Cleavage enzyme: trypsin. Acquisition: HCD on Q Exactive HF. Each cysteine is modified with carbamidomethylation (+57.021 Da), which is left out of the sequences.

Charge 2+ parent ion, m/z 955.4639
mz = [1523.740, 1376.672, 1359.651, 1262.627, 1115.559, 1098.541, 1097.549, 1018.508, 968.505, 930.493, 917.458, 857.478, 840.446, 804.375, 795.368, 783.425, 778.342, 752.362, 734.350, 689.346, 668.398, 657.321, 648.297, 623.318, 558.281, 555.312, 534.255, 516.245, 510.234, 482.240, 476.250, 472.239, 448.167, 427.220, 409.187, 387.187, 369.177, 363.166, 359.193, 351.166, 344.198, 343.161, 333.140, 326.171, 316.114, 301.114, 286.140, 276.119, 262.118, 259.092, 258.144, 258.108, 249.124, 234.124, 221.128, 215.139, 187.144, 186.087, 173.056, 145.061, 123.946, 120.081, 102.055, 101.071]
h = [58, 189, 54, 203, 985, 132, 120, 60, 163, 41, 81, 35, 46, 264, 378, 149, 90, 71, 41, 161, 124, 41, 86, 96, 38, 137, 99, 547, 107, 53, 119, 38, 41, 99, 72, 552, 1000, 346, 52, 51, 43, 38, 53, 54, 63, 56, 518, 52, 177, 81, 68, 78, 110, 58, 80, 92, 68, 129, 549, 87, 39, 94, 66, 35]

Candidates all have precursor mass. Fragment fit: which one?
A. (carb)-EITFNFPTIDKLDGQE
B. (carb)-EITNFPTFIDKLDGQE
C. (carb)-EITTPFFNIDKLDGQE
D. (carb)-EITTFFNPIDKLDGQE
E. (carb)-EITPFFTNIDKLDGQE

(A)

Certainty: 90%
Ion assignments: 369.177 -> b3-H2O, 1115.559 -> y10, 387.187 -> b3, 173.056 -> b1, 516.245 -> b4-H2O, 286.140 -> b2, 795.368 -> b6, 363.166 -> internal TFN, 804.375 -> y7, 1262.627 -> y11, 1376.672 -> y12, 262.118 -> internal FN, 689.346 -> y6, 555.312 -> internal PTIDK, 1098.541 -> y10-NH3, 186.087 -> internal GQ, 668.398 -> internal PTIDKL, 1097.549 -> y10-H2O, 476.250 -> internal ITFN, 249.124 -> internal TF, 510.234 -> internal TFNF, 427.220 -> internal PTID, 534.255 -> b4, 120.081 -> immonium F, 215.139 -> internal IT, 778.342 -> b6-NH3, 145.061 -> a1, 648.297 -> b5, 259.092 -> y2-NH3, 917.458 -> y8, 221.128 -> internal TF-CO, 258.108 -> y2-H2O, 409.187 -> internal FNF, 187.144 -> internal IT-CO, 258.144 -> a2, 102.055 -> immonium E, 316.114 -> y3-NH3, 1018.508 -> y9, 1523.740 -> y13, 234.124 -> internal FN-CO, 301.114 -> internal DGQ, 1359.651 -> y12-NH3, 333.140 -> y3, 276.119 -> y2, 359.193 -> a3, 448.167 -> y4, 558.281 -> y10(2+), 472.239 -> internal DKLD, 101.071 -> immonium Q